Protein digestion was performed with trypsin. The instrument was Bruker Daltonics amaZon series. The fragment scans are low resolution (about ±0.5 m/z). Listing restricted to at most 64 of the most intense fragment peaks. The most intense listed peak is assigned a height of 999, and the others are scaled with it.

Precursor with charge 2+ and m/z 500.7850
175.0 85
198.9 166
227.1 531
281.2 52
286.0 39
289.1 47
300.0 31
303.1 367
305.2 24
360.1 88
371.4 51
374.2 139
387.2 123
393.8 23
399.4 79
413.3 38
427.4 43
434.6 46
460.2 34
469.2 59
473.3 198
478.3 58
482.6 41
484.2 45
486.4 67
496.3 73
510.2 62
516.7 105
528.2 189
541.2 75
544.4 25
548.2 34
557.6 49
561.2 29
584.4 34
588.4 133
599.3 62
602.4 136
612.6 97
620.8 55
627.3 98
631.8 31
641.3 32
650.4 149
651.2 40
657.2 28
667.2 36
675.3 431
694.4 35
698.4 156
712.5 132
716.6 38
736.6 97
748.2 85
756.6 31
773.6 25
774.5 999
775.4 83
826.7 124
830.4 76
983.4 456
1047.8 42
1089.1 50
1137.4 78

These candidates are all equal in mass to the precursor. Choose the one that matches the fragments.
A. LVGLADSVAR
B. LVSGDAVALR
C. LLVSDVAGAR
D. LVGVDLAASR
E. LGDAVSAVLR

Answer: C

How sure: near certain, 99%
Identified fragments: y1 (175.0); y3 (303.1); y4 (374.2); y5 (473.3); y6 (588.4); y7 (675.3); y8 (774.5); b2 (227.1); b4 (413.3); b5 (528.2); b6 (627.3); b7 (698.4); b9 (826.7); y7-H2O (657.2); b5-H2O (510.2); a6 (599.3); y8+i (775.4)